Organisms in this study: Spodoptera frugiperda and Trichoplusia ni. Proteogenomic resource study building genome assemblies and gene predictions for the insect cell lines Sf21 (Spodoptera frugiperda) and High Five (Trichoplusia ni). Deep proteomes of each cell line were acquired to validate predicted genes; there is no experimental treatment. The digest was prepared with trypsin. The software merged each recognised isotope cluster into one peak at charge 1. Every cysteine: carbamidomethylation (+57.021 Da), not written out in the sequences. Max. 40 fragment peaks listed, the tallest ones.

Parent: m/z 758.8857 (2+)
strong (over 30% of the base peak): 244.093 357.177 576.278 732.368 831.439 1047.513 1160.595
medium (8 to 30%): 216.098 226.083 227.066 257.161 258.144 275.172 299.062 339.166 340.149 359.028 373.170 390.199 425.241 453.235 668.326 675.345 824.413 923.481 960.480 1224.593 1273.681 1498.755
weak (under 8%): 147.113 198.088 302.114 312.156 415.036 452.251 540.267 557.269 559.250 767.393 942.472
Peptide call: QDLLSEVGVWDQK - 99%
Monoisotopic mass: 1515.7569 Da
Matched intensity: 90%
Bonds covered: 11 of 12
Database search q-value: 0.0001
Protein: Small ribosomal subunit protein mS31 (LOC113501796, A0A7E5WDV3)
Protein positions: 344-356
Taxon: Trichoplusia ni
Stretches of unproven order: Q1-D2
Peak assignments:
147.113: y1
216.098: a2
226.083: b2-H2O
227.066: b2-NH3
244.093: b2
257.161: y2-H2O
258.144: y2-NH3
275.172: y2
302.114: internal WD
339.166: b3-H2O
340.149: b3-NH3
357.177: b3
373.170: y3-NH3
390.199: y3
452.251: b4-H2O
453.235: b4-NH3
540.267: b5-NH3
559.250: y4-NH3
576.278: y4
668.326: b6-H2O
675.345: y5
732.368: y6
767.393: b7-H2O
824.413: b8-H2O
831.439: y7
923.481: b9-H2O
942.472: y8-H2O
960.480: y8
1047.513: y9
1160.595: y10
1224.593: b11-H2O
1273.681: y11